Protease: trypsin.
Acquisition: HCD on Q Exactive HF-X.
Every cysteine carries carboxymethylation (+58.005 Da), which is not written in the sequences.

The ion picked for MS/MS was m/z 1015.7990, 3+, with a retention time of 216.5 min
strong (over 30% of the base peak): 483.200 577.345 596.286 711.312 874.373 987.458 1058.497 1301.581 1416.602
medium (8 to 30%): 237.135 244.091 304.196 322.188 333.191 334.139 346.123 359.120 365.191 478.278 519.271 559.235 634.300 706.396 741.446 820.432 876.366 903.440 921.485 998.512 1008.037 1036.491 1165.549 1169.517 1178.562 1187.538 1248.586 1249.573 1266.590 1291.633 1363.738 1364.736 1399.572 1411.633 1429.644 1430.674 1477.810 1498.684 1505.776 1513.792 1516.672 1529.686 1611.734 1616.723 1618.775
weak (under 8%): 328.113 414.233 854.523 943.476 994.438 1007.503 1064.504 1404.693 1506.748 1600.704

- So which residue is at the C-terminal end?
  Arginine, written R.

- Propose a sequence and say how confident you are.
  VHQLVENTDETYSIDNEALYDICFR
Probability correct: 99%
Other candidates: none close

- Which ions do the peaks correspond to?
  874.373,y6
1058.497,y8
987.458,y7
1416.602,y11
711.312,y5
596.286,y4
483.200,y3
577.345,b5
1301.581,y10
237.135,b2
1616.723,y13
1165.549,b10
365.191,b3
1248.586,b11-H2O
478.278,b4
1187.538,y9
1266.590,b11
706.396,b6
1498.684,b13-H2O
1036.491,b9
1399.572,y11-NH3
1249.573,b11-NH3
1429.644,b12
322.188,y2
820.432,b7
1529.686,y12
1411.633,b12-H2O
921.485,b8
244.091,int(EN)
359.120,int(DNE)
1516.672,b13
1169.517,y9-H2O
346.123,int(TDE)
994.438,b17 2+
328.113,int(TDE-H2O)

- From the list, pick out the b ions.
  b2, b3, b4, b5, b6, b7, b8, b9, b10, b11, b12, b13 and b17.